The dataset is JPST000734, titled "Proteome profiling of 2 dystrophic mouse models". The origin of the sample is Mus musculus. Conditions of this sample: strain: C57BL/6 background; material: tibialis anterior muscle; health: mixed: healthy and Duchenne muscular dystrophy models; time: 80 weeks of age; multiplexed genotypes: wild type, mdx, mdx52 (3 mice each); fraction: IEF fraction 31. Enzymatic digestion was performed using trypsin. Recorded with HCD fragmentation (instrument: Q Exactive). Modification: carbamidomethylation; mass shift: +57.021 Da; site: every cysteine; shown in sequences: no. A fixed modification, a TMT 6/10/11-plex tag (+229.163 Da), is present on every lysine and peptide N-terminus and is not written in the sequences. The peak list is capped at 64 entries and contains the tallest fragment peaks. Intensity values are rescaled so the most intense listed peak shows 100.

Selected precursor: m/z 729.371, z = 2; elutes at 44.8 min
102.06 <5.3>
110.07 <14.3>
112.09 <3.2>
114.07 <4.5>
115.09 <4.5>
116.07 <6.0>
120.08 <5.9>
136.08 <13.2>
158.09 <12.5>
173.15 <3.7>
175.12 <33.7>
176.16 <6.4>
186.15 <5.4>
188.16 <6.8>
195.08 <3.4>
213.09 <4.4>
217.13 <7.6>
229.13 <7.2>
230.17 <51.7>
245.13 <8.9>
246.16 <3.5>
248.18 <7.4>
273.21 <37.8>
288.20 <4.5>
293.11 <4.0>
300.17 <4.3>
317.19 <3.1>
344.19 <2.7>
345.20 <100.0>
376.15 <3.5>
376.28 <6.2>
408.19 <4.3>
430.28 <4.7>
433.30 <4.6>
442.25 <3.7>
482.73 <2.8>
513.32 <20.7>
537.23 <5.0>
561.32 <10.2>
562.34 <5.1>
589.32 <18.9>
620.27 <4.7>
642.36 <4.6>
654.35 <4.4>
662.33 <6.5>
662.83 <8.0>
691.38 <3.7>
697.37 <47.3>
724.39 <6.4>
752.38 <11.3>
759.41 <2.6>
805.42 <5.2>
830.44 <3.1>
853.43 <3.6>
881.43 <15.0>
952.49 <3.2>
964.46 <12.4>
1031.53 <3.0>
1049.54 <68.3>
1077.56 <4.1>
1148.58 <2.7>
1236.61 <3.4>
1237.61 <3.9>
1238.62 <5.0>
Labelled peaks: 102.06 (imm(E)); 112.09 (imm(R-NH3)); 120.08 (imm(F)); 136.08 (imm(Y)); 158.09 (y1-NH3); 175.12 (y1); 229.13 (y2-NH3); 230.17 (cleaved tag); 246.16 (y2); 300.17 (y3-NH3); 317.19 (y3); 345.20 (b1); 408.19 (PFY internal); 430.28 (y4); 442.25 (b2); 513.32 (y5-CH4SO); 537.23 (PFYE internal); 561.32 (a3); 589.32 (b3); 642.36 (y6-CH4SO); 697.37 (precursor-CH4SO^2); 724.39 (a4); 752.38 (b4); 805.42 (y7-CH4SO); 853.43 (a5); 881.43 (b5); 952.49 (y8-CH4SO); 964.46 (b6-CH4SO); 1049.54 (y9-CH4SO); 1148.58 (b8-CH4SO)
Interpretation: DPFYEM(+15.99)LAAR
Probability correct: 0.99
Competing matches: nothing close
Modifications: oxidation on M6; Molecular formula: C63[13C]4H101N14[15N]O19S; Explained intensity: 70%; Cleavages seen: 9 of 9; Observed mass: 1456.727 Da